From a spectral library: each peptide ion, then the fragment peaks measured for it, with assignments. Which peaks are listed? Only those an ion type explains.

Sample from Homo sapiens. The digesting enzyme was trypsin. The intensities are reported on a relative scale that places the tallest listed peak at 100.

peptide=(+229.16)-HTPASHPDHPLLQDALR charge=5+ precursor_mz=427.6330
101.0713 9 imm Q
110.0715 100 imm H
112.0873 2 imm R-17
141.1021 4 PA-28 internal
158.0922 8 y1-17
169.0976 2 PA internal
175.1189 32 y1
184.1183 4 b1^2
187.0717 3 DA internal
197.1034 5 SH-28 internal
225.0977 8 SH internal
230.1698 16 tag ion
234.6425 3 b2^2
235.1193 4 HP internal
271.1765 7 y2-17
288.2042 11 y2
304.1411 3 SHP-18 internal
322.1507 11 SHP internal
339.2321 6 a1
350.1460 19 HPD internal
359.2400 31 y3
367.2287 24 b1
468.2772 15 b2
474.2675 30 y4
527.7673 5 b8-18^2
560.2833 3 PDHPL internal
584.3199 4 y5-18
585.2993 18 y5-17
602.3258 16 y5
636.3683 5 b4
705.3842 7 b5-18
715.4122 11 y6
723.3957 8 b5
828.4898 3 y7
860.4605 8 b6
925.5417 5 y8
1072.5369 14 b8
1209.6005 11 b9
Confidence: 99%

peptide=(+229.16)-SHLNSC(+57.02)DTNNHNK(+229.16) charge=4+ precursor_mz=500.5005
110.0715 89 imm H
227.6329 5 b2^2
230.1703 62 tag ion
248.0695 3 SC(+57.02) internal
276.0648 3 C(+57.02)D internal
289.2062 5 a1
317.2022 38 b1
341.1973 3 b4^2
376.2778 27 y1
426.2647 33 a2
436.2523 5 b2-18
454.2614 100 b2
490.3189 52 y2
567.3440 11 b3
627.3773 16 y3
681.3820 5 b4
Confidence: 99%